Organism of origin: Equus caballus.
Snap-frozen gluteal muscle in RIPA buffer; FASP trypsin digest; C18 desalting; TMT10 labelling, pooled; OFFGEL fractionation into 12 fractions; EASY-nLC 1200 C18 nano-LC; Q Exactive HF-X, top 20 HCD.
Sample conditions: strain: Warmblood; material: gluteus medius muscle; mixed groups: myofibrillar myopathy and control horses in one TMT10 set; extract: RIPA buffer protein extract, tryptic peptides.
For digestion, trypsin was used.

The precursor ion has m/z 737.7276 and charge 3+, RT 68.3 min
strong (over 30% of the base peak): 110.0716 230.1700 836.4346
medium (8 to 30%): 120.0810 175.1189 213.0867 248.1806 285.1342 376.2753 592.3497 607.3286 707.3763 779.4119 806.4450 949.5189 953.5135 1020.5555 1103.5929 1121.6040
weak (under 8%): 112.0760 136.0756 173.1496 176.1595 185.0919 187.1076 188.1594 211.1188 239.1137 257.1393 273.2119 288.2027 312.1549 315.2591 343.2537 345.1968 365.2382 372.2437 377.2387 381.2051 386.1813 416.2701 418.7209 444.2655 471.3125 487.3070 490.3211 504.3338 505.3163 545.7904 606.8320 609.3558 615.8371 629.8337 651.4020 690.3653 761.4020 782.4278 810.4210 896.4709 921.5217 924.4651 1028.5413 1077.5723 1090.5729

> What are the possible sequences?
[+229.1629]-DVYTAGIATHFVDSEK[+229.1629]
Estimated probability: 0.99

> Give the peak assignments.
110.0716: imm H
120.0810: imm F
136.0756: imm Y
211.1188: internal TH-28
230.1700: cleaved tag
239.1137: internal TH
257.1393: internal HF-28
285.1342: internal HF
345.1968: b1
376.2753: y1
386.1813: internal THF
416.2701: a2
444.2655: b2
487.3070: y2-18
505.3163: y2
545.7904: y7^2
592.3497: y3
607.3286: b3
629.8337: b10^2
690.3653: b4-18
707.3763: y4
761.4020: b5-18
779.4119: b5
806.4450: y5
810.4210: b13^2
836.4346: b6
921.5217: a7
949.5189: b7
953.5135: y6
1020.5555: b8
1090.5729: y7
1103.5929: b9-18
1121.6040: b9

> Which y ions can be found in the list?
y1, y2, y3, y4, y5, y6 and y7.